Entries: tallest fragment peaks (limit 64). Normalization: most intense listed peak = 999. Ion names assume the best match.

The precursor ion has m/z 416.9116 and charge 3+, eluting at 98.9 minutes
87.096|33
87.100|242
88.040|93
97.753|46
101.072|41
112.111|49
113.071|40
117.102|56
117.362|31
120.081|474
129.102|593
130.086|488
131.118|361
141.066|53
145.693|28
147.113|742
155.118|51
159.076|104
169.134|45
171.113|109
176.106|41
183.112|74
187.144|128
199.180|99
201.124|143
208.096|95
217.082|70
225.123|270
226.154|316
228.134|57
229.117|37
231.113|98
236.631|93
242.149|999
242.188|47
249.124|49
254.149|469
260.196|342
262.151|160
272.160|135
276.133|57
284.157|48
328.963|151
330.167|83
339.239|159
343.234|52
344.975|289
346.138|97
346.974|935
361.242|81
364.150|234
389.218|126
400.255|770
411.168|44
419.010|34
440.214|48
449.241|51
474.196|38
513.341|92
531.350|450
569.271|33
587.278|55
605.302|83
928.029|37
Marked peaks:
y1	147.113
y2	260.196
y3	361.242
y5	531.350
b2	242.149
b3	389.218
y1-H2O	129.102
y1-NH3	130.086
y2-H2O	242.188
y3-H2O	343.234
y4-H2O	400.255
y4-NH3++	201.124
y5-H2O	513.341
b2-NH3	225.123
b5-H2O	587.278
internal-GT-H2O	141.066
internal-GT	159.076
internal-LG	171.113
internal-TD	217.082
internal-DI	229.117
internal-FT-H2O	231.113
internal-FT	249.124
internal-LGT-H2O	254.149
internal-LGT	272.160
internal-QF	276.133
internal-TDI	330.167
internal-FTD-H2O	346.138
internal-FTD	364.150
immonium D	88.040
immonium Q	101.072
immonium F	120.081
Rank 1: LQFTDILGTIK (confident, 99%)
PTMs: none | Chemical formula: C58H97N13O17 | Calculated monoisotopic mass: 1247.7125 Da | Intensity explained: 65% | Protein: Glutamine synthetase (glnA, A0A0B6AMQ4) | Position in protein: 23-33 | Stretches of unproven order: L1-Q2, T4-I6, L7-G8

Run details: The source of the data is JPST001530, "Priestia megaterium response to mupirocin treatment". Derived from Priestia megaterium NBRC 15308 = ATCC 14581. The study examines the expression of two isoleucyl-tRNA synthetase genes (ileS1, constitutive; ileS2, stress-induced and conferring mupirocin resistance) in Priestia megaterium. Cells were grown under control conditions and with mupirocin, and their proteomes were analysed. Experimental condition: strain: NBRC 15308 (ATCC 14581). Proteolytic enzyme: trypsin. The experiment used Q Exactive as its mass spectrometer.